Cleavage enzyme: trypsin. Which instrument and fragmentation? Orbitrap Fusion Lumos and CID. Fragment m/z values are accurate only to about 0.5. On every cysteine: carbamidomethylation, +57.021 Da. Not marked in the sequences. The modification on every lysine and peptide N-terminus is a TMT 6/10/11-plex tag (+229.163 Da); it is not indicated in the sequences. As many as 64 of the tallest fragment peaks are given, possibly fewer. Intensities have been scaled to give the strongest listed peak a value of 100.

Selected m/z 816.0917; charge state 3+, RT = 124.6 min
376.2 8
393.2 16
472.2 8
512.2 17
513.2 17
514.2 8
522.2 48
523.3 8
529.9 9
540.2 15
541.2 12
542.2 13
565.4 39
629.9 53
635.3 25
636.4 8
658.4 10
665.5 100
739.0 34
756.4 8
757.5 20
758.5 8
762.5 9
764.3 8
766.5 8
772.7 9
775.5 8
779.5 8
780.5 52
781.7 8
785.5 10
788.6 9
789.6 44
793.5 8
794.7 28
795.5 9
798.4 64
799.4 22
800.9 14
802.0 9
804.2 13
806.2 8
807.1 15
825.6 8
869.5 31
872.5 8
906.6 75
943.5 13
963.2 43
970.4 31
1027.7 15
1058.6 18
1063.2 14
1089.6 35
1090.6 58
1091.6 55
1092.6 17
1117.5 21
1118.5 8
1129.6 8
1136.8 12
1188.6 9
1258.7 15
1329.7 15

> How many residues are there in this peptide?
20 residues long.

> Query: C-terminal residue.
Arginine (R).

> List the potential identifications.
LTTLVDADAEAFTAYLEAM[Oxidation]R (prob. 0.99)

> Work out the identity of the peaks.
393.2,y(3)+
522.2,y(4)+
635.3,y(5)+
798.4,y(6)+
869.5,y(7)+
970.4,y(8)+
1117.5,y(9)+
1188.6,y(10)+
658.4,b(4)+
757.5,b(5)+
872.5,b(6)+
943.5,b(7)+
1058.6,b(8)+
1129.6,b(9)+
565.4,b(9)++
1258.7,b(10)+
629.9,b(10)++
1329.7,b(11)+
665.5,b(11)++
739.0,b(12)++
789.6,b(13)++
906.6,b(15)++
963.2,b(16)++
1027.7,b(17)++
1063.2,b(18)++
1136.8,b(19)++
780.5,b(13)-H2O++
523.3,y(4)+ 13C
636.4,y(5)+ 13C
758.5,b(5)+ 13C
799.4,y(6)+ 13C
1118.5,y(9)+ 13C

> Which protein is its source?
Formimidoyltransferase-cyclodeaminase (FTCD, O95954), residues 405 to 424.

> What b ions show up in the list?
b4, b5, b6, b7, b8, b9, b10, b11, b12, b13, b15, b16, b17, b18 and b19.

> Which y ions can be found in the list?
y3, y4, y5, y6, y7, y8, y9 and y10.